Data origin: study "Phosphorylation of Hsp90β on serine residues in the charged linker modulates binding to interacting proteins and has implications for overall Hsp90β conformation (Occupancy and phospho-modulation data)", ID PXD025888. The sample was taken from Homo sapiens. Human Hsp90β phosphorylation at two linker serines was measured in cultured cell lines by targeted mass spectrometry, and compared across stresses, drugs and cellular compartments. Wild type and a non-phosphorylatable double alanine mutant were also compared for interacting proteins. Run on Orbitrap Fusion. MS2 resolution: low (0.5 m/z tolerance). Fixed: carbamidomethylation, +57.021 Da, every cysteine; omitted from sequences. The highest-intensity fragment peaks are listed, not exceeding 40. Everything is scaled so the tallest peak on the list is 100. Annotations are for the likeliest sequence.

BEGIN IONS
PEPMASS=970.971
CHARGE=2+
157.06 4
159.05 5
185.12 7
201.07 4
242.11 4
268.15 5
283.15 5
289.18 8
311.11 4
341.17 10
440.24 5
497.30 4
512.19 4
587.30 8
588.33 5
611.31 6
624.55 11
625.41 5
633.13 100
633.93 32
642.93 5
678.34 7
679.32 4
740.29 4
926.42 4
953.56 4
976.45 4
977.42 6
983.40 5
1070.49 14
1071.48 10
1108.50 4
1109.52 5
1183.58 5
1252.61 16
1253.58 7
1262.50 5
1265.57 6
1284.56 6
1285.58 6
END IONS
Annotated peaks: y_2 +WK(+8) 341.17; y_3 +V 440.24; y_4 +G 497.30; y_5 +N 611.31; y_7 +WE 926.42; y_8 +G 983.40; y_9 +S 1070.49; y_11 +TI 1284.56; y_11++ 642.93; b_3-H2O 283.15; b_5-NH3 512.19; y_9 isotope 1071.48; y_11 isotope 1285.58
Match: VSNNNQTISGWENGVWK(+8)
Match confidence: 0.99
Next best: none close
Mods: a heavy SILAC label on K17
Molecular formula: C78[13C]6H125N23[15N]2O28
Matched intensity: 23%
Bonds covered: 8 of 16
Protein match: Peptide-N(4)-(N-acetyl-beta-glucosaminyl)asparagine amidase (NGLY1, Q96IV0)
Protein positions: 507-523
Organism: Homo sapiens
Observed mass: 1939.927 Da
Order not shown by the fragments: V1-Q6, T7-I8, W11-E12, W16-K17